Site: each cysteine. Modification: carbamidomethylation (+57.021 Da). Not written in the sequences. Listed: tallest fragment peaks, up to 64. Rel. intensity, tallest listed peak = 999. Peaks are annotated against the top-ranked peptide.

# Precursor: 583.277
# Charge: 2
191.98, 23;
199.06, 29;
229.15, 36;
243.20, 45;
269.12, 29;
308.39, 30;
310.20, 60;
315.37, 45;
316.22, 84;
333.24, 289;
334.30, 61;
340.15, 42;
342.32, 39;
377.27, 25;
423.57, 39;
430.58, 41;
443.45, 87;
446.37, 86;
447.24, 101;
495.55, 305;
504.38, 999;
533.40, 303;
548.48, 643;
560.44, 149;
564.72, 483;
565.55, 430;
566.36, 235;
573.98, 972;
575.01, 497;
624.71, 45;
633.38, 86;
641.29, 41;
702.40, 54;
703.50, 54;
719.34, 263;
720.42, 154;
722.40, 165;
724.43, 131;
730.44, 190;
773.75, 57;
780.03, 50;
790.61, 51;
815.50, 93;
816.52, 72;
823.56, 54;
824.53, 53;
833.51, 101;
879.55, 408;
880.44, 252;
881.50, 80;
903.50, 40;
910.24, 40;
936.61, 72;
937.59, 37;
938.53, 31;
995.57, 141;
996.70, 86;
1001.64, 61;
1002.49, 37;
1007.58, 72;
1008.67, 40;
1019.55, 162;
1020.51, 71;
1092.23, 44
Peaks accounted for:
269.12 → b3-H2O
315.37 → y2-H2O
316.22 → y2-NH3
333.24 → y2
446.37 → y3
447.24 → b4
495.55 → y7-H2O++
504.38 → y7++
533.40 → y4
573.98 → p-H2O++
633.38 → b5
719.34 → y5
815.50 → b7-H2O
833.51 → b7
879.55 → y6
880.44 → y6 13C
1001.64 → b8-H2O
1007.58 → y7
1008.67 → y7 13C
1019.55 → b8
1020.51 → b8 13C
Shortlist:
- ASQCWSIWK, probability 99%
Modified residues: only the fixed ones
Calculated mass: 1164.5386 Da
Bond coverage: 7 of 8
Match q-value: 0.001
Precursor neutral mass: 1164.539 Da

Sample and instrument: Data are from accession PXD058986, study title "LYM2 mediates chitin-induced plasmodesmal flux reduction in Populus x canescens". Species sampled: Populus tremula x Populus alba. Digestion protease: trypsin. Mass spectrometer: LTQ Orbitrap Velos. The fragment scans are low resolution (about ±0.5 m/z).